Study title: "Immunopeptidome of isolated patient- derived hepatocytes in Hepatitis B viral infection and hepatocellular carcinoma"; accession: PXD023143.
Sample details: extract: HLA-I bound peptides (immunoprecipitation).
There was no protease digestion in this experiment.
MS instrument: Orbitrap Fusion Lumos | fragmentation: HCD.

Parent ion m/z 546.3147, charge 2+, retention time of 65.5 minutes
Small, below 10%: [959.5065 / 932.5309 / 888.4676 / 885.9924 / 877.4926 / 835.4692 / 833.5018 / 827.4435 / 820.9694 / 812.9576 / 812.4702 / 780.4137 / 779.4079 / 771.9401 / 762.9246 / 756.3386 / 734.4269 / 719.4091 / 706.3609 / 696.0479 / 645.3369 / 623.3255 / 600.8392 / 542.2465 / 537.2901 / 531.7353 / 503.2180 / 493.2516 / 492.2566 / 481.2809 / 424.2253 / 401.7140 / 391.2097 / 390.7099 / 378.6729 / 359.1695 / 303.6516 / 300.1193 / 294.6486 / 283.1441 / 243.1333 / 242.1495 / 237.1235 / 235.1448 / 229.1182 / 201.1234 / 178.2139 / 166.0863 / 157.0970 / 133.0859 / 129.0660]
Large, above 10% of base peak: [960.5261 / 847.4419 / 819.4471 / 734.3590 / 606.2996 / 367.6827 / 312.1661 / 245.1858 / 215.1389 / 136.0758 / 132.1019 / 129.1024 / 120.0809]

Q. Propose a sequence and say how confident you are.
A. RSFTNQIIL (0.98)

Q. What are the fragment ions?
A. Imm-F at 120.0809 | y1 at 132.1019 | internal QI at 242.1495 | y2 at 245.1858 | b5-H2O(2+) at 294.6486 | b5(2+) at 303.6516 | b6-NH3(2+) at 359.1695 | b6(2+) at 367.6827 | b3 at 391.2097 | b7(2+) at 424.2253 | b4 at 492.2566 | b5 at 606.2996 | a6 at 706.3609 | b6 at 734.3590 | a7 at 819.4471 | b7 at 847.4419 | a8 at 932.5309 | b8 at 960.5261

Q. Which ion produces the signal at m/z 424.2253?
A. m/z 424.2253 is due to b7(2+), that is, the first 7 residues (RSFTNQI), charge 2+.

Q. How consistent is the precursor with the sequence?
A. From the calculated m/z, 546.3140, an error of +1.2 ppm follows.

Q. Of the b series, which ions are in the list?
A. b3, b4, b5, b6, b7 and b8.

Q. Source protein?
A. Mannose-1-phosphate guanylyltransferase regulatory subunit alpha (GMPPA, Q96IJ6), residues 412 to 420.